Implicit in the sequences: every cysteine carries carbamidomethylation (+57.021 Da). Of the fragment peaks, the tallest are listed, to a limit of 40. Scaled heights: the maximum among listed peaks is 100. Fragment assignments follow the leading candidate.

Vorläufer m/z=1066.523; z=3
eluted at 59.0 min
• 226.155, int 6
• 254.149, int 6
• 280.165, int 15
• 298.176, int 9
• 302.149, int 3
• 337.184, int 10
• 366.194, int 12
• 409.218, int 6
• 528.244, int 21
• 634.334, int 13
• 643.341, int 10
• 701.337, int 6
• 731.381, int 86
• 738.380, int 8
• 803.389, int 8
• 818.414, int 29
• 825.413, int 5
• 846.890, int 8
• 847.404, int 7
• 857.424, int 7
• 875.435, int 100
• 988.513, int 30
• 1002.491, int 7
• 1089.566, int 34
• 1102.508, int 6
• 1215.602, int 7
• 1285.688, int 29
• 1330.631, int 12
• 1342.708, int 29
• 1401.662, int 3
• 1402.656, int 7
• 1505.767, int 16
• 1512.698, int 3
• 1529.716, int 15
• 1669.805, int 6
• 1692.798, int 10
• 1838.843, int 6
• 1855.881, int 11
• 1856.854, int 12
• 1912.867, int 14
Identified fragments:
* 409.218 = y3
* 634.334 = y5
* 731.381 = y6
* 366.194 = y6++
* 818.414 = y7
* 875.435 = y8
* 988.513 = y9
* 1089.566 = y10
* 1285.688 = y12
* 643.341 = y12++
* 1342.708 = y13
* 1505.767 = y14
* 302.149 = b3
* 528.244 = b5
* 738.380 = b7
* 825.413 = b8
* 1102.508 = b10
* 1215.602 = b11
* 1330.631 = b12
* 1401.662 = b13
* 1529.716 = b14
* 1692.798 = b15
* 1912.867 = b17
* 857.424 = y8-H2O
* 1512.698 = b14-NH3
* 254.149 = internal GPV
* 280.165 = internal PLS-H2O
* 298.176 = internal PLS
Top hit: GPFPEPLSNYLDAQYYGPVTLGSPPQSFR
Certainty: almost certain
PTMs: none; From protein: Peptidase A1 domain-containing protein (NEZAVI_LOCUS11363, A0A9P0HI60); Protein positions: 62-90; Cleavage: one end was not made by the enzyme

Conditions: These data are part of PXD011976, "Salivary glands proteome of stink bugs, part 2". Species sampled: Nezara viridula. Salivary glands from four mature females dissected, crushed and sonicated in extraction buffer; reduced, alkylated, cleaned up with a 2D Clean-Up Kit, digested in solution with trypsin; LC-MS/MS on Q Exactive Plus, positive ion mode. Conditions of this sample: material: salivary glands; sex and stage: mature female; extract: soluble protein extract, trypsin digest. Digestion of the proteins employed trypsin. The instrument was Q Exactive Plus.